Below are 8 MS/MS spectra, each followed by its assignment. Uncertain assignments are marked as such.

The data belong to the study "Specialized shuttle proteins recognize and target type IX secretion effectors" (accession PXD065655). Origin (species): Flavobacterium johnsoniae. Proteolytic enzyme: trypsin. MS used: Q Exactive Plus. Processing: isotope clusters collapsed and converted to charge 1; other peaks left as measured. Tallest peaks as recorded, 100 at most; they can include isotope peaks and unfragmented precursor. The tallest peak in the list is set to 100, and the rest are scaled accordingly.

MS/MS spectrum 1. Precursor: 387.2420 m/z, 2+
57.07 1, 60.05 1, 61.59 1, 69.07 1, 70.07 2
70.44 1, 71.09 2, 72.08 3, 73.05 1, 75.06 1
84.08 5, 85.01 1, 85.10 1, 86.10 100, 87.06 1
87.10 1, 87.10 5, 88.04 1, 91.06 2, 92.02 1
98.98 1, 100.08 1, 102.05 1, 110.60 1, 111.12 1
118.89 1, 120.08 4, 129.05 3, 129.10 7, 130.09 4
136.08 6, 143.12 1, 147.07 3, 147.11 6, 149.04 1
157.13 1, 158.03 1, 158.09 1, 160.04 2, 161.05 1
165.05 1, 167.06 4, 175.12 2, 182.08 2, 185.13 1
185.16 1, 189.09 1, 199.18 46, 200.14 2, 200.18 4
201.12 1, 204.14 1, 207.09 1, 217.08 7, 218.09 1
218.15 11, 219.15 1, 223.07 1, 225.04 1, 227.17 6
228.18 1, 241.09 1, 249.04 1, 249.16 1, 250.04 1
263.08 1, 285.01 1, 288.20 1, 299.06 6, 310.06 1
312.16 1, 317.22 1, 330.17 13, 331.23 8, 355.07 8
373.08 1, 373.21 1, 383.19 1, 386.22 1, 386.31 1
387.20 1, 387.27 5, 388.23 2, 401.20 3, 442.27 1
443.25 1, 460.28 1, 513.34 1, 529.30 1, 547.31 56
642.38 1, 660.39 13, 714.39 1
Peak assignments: 147.11 is y1 +K; 218.15 is y2 +A; 331.23 is y3 +L; 460.28 is y4 +E; 547.31 is y5 +S; 660.39 is y6 +I; 227.17 is b2 +LI; 443.25 is b4 +SE; 129.10 is y1-18; 130.09 is y1-17; 200.14 is y2-18; 201.12 is y2-17; 442.27 is y4-18; 529.30 is y5-18; 642.38 is y6-18; 199.18 is a2; 157.13 is internal LA-28; 185.13 is internal LA; 189.09 is internal SE-28; 217.08 is internal SE; 312.16 is internal ISE-18; 330.17 is internal ISE; 401.20 is internal SELA; 60.05 is immonium S; 84.08 is immonium K-17; 86.10 is immonium L/I; 102.05 is immonium E; 87.10 is immonium L/I isotope; 200.18 is a2 isotope; 218.09 is internal SE isotope; 219.15 is y2 isotope; 228.18 is b2 isotope
Peptide call: LISELAK 99%
PTMs: none | Matched intensity: 78% | Precursor neutral mass: 772.469 Da

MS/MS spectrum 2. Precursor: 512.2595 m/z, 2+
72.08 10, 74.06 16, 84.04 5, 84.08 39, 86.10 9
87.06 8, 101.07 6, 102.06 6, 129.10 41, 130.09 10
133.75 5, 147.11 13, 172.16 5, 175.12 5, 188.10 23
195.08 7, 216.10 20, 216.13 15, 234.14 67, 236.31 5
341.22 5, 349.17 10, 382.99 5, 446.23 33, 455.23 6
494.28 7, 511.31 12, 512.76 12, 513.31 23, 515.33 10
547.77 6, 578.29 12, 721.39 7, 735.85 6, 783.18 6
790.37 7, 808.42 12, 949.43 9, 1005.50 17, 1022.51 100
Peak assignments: 147.11 is y1 +K; 234.14 is y2 +S; 349.17 is y3 +N[Deamidated]; 446.23 is y4 +P; 721.39 is y6 +KF; 808.42 is y7 +S; 455.23 is y8^2 +T; 216.10 is b2 +NT; 578.29 is b5 +SKF; 790.37 is b7 +PN[Deamidated]; 129.10 is y1-18; 130.09 is y1-17; 216.13 is y2-18; 87.06 is a1; 188.10 is a2; 74.06 is immonium T; 84.08 is immonium K-17
Peptide call: NTSKFPN[Deamidated]SK 99%
PTMs: deamidation on N7 | Matched intensity: 55% | Organism: Flavobacterium johnsoniae | Precursor neutral mass: 1022.504 Da

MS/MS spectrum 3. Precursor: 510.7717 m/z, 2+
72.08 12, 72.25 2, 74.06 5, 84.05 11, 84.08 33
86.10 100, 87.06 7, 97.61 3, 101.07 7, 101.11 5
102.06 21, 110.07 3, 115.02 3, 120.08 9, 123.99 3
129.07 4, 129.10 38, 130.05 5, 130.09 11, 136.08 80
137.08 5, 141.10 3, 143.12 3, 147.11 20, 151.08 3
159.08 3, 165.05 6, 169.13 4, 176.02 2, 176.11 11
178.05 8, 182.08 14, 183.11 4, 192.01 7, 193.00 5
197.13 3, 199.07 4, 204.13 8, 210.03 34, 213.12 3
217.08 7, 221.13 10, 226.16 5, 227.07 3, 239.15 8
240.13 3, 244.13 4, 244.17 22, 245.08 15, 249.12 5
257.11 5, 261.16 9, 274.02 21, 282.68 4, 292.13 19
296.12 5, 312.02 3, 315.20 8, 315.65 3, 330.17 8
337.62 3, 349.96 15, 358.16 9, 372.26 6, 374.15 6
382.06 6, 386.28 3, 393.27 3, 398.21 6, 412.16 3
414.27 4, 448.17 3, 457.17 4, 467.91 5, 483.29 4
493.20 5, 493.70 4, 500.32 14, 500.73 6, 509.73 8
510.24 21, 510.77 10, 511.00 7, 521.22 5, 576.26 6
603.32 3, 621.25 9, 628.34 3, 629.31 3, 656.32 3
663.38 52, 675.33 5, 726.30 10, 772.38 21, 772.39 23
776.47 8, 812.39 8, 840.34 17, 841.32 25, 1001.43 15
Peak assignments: 147.11 is y1 +K; 244.17 is y2 +P; 372.26 is y3 +K; 500.32 is y4 +Q; 663.38 is y5 +Y; 776.47 is y6 +I; 245.08 is b2 +[Formyl]-SE; 358.16 is b3 +I; 521.22 is b4 +Y; 129.10 is y1-18; 130.09 is y1-17; 226.16 is y2-18; 483.29 is y4-17; 227.07 is b2-18; 217.08 is a2; 330.17 is a3; 510.77 is prec^2; 84.05 is immonium E-18; 84.08 is immonium K-17; 86.10 is immonium L/I; 101.07 is immonium Q; 101.11 is immonium K; 102.06 is immonium E; 136.08 is immonium Y; 137.08 is immonium Y isotope
Peptide call: [Formyl]-SEIYQKPK 65%; else S[Formyl]EIYQKPK 20%
The doubt is over which residue is modified.
Organism: Flavobacterium johnsoniae | Precursor neutral mass: 1019.529 Da

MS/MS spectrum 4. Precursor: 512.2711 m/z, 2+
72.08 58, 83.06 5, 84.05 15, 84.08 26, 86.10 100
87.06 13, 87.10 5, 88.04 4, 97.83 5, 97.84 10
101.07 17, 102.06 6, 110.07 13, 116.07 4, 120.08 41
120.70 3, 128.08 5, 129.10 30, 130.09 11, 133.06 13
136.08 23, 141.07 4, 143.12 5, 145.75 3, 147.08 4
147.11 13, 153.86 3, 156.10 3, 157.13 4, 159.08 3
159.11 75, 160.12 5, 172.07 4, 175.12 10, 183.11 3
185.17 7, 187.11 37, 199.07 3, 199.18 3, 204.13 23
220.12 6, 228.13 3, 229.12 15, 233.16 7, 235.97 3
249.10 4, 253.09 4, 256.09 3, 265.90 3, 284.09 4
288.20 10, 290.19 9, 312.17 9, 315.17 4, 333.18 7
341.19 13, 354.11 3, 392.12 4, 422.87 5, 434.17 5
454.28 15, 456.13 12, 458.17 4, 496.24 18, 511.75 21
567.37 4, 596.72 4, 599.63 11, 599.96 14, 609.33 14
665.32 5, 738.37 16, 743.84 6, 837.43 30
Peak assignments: 147.11 is y1 +K; 333.18 is y2 +E[Carbamidomethyl]; 496.24 is y3 +Y; 609.33 is y4 +I; 738.37 is y5 +E; 837.43 is y6 +V; 187.11 is b2 +SV; 129.10 is y1-18; 130.09 is y1-17; 315.17 is y2-18; 159.11 is a2; 229.12 is internal VE; 72.08 is immonium V; 84.05 is immonium E-18; 84.08 is immonium K-17; 86.10 is immonium L/I; 102.06 is immonium E; 136.08 is immonium Y; 87.10 is immonium L/I isotope; 160.12 is a2 isotope
Peptide call: SVVEIYE[Carbamidomethyl]K 75%; else other 25%
Precursor neutral mass: 1022.528 Da

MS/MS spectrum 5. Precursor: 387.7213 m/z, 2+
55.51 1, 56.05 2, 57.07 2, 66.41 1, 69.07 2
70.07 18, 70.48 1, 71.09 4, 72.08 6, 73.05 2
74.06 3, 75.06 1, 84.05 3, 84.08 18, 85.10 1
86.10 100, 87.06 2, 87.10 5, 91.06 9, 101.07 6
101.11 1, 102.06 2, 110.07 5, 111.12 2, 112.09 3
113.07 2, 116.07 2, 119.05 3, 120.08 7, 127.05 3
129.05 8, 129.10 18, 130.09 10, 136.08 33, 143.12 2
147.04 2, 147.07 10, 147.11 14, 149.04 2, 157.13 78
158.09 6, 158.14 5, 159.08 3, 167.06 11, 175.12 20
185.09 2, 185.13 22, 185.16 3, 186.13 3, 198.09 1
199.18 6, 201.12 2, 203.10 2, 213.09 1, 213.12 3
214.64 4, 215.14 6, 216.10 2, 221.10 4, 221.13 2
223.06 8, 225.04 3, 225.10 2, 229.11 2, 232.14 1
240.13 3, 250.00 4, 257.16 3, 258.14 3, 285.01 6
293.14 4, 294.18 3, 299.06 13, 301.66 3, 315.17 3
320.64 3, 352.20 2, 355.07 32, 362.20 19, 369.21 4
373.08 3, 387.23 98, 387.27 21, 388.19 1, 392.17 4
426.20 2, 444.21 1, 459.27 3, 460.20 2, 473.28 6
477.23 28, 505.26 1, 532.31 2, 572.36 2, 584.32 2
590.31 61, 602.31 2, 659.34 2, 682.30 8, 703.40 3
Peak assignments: 147.11 is y1 +K; 362.20 is y3 +SQ; 477.23 is y4 +D; 590.31 is y5 +I; 703.40 is y6 +L; 185.13 is b2 +AL; 129.10 is y1-18; 130.09 is y1-17; 257.16 is y2-18; 258.14 is y2-17; 460.20 is y4-17; 157.13 is a2; 198.09 is internal SQ-18; 216.10 is internal SQ; 444.21 is internal IDSQ; 84.05 is immonium Q-17; 84.08 is immonium K-17; 86.10 is immonium L/I; 101.07 is immonium Q; 101.11 is immonium K; 87.10 is immonium L/I isotope; 158.14 is a2 isotope; 186.13 is b2 isotope
Peptide call: ALIDSQK 98%
PTMs: none | Matched intensity: 46% | Organism: Flavobacterium johnsoniae | Precursor neutral mass: 773.428 Da

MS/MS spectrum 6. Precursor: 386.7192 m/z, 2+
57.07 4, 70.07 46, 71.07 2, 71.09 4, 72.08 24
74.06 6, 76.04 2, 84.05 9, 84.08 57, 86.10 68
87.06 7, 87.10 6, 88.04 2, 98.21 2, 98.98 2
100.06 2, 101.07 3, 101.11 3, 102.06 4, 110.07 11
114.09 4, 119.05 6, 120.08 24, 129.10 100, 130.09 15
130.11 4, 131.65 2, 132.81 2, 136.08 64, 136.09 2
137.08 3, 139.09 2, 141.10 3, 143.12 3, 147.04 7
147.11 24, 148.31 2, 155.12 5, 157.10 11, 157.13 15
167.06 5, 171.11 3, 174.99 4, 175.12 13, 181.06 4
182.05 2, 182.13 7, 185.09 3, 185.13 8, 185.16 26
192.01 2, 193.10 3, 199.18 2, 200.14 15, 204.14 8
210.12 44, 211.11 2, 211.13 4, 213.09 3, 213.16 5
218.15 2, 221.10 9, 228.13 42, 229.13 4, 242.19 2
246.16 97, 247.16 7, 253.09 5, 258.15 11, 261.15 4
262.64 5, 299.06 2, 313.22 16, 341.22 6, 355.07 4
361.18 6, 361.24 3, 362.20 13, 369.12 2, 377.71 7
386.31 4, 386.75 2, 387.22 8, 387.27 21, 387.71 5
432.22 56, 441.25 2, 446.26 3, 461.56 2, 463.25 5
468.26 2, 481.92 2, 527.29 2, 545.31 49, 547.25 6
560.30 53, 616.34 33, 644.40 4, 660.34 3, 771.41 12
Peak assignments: 175.12 is y1 +R; 246.16 is y2 +A; 361.18 is y3 +D; 432.22 is y4 +A; 545.31 is y5 +I; 616.34 is y6 +A; 157.10 is b1 +[Formyl]-K; 228.13 is b2 +A; 341.22 is b3 +I; 527.29 is b5 +AD; 229.13 is y2-17; 210.12 is b2-18; 211.11 is b2-17; 129.10 is a1; 200.14 is a2; 313.22 is a3; 377.71 is prec-18^2; 157.13 is internal AI-28; 185.13 is internal AI; 84.08 is immonium K-17; 86.10 is immonium L/I; 88.04 is immonium D; 101.11 is immonium K; 87.10 is immonium L/I isotope; 130.11 is a1 isotope; 211.13 is b2-18 isotope; 247.16 is y2 isotope
Peptide call: [Formyl]-KAIADAR 65%; else K[Formyl]AIADAR 25%
The doubt is over which residue is modified.
Organism: Flavobacterium johnsoniae | Precursor neutral mass: 771.424 Da

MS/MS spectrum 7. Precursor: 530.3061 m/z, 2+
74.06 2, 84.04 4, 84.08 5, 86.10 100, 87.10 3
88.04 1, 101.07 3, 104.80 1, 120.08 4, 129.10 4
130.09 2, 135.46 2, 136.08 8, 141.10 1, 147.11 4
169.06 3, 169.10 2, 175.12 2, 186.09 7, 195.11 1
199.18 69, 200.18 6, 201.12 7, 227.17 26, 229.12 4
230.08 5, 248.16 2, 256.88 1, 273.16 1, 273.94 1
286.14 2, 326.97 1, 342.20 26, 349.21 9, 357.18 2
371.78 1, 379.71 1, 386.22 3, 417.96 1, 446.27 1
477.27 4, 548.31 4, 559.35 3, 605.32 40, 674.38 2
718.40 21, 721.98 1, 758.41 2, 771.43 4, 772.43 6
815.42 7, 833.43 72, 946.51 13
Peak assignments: 147.11 is y1 +K; 248.16 is y2 +T; 349.21 is y3 +T; 477.27 is y4 +Q; 548.31 is y5 +A; 605.32 is y6 +G; 718.40 is y7 +I; 833.43 is y8 +D; 946.51 is y9 +L; 227.17 is b2 +LL; 342.20 is b3 +D; 129.10 is y1-18; 130.09 is y1-17; 815.42 is y8-18; 199.18 is a2; 201.12 is internal LD-28; 229.12 is internal LD; 286.14 is internal DIG; 357.18 is internal DIGA; 74.06 is immonium T; 84.04 is immonium Q-17; 84.08 is immonium K-17; 86.10 is immonium L/I; 88.04 is immonium D; 101.07 is immonium Q; 87.10 is immonium L/I isotope; 200.18 is a2 isotope
Peptide call: LLDIGAQTTK 99%
PTMs: none | Matched intensity: 87% | Precursor neutral mass: 1058.598 Da | Termini: one end was not made by the enzyme

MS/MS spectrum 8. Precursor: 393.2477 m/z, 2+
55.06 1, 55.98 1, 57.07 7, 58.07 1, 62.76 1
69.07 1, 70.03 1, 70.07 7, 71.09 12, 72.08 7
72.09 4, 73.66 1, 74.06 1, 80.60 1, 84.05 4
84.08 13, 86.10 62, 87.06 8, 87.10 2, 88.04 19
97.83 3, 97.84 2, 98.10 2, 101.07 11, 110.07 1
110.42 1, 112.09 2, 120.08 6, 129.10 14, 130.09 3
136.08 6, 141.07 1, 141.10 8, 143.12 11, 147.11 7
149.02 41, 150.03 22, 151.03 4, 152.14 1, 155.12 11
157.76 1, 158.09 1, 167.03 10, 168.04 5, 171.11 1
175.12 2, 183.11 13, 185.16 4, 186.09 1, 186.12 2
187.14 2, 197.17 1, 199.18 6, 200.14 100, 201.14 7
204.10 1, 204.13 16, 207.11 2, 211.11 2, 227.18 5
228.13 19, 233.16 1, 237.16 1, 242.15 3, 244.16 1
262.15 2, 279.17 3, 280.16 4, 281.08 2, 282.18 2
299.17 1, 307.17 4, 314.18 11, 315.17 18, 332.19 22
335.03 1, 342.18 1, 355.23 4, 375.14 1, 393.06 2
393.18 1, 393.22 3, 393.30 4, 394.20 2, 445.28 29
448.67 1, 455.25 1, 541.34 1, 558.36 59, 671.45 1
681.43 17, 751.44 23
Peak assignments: 147.11 is y1 +K; 204.13 is y2 +G; 332.19 is y3 +Q; 445.28 is y4 +I; 558.36 is y5 +L; 228.13 is b2 +NI; 129.10 is y1-18; 130.09 is y1-17; 186.12 is y2-18; 314.18 is y3-18; 315.17 is y3-17; 541.34 is y5-17; 211.11 is b2-17; 87.06 is a1; 200.14 is a2; 158.09 is internal QG-28; 186.09 is internal QG; 199.18 is internal IL-28; 227.18 is internal IL; 242.15 is internal IQ; 299.17 is internal IQG; 355.23 is internal LIQ; 84.05 is immonium Q-17; 84.08 is immonium K-17; 86.10 is immonium L/I; 101.07 is immonium Q; 87.10 is immonium L/I isotope; 201.14 is a2 isotope
Peptide call: NILIQGK 99%
PTMs: none | Matched intensity: 58% | Precursor neutral mass: 784.481 Da